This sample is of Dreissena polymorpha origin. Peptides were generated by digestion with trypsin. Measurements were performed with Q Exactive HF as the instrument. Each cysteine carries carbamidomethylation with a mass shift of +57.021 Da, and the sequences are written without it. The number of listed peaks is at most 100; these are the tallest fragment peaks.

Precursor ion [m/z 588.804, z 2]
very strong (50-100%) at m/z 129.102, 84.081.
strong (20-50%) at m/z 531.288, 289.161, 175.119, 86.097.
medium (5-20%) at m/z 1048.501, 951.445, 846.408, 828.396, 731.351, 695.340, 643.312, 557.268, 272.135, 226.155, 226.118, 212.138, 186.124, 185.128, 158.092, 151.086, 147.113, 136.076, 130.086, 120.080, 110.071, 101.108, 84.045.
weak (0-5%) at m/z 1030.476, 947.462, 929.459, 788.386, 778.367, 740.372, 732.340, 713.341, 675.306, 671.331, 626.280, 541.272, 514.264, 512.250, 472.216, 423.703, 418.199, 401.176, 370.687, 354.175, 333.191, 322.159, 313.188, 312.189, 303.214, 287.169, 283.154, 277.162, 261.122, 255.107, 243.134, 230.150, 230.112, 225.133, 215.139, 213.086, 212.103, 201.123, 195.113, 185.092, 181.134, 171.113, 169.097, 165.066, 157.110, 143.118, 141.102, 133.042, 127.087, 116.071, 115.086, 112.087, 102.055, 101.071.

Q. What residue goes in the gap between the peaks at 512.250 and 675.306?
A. Observed difference: 163.056. Matching residue: tyrosine (Y). Residue mass: 163.063.

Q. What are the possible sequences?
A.
  KPYIYSYSR [confident, 99%]

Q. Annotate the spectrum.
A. [(84.08, "imm K-NH3"), (86.10, "imm L/I"), (101.11, "a1"), (112.09, "imm R-NH3"), (136.08, "imm Y"), (157.11, "y1-H2O"), (158.09, "y1-NH3"), (175.12, "y1"), (226.16, "b2"), (333.19, "b5++"), (512.25, "y4"), (675.31, "y5"), (788.39, "y6"), (951.45, "y7"), (1048.50, "y8")]